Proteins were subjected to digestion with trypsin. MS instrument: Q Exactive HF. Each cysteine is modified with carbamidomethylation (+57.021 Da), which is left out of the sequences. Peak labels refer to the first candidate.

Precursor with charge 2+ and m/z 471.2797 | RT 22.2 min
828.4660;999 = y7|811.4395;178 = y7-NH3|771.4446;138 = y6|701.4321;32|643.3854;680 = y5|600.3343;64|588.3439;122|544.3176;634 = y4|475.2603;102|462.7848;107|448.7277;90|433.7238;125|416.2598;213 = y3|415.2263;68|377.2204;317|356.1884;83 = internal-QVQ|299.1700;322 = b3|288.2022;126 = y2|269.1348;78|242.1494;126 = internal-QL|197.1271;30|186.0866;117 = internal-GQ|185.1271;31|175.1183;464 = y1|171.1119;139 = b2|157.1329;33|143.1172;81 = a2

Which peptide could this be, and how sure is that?
IGQVQQLR - very high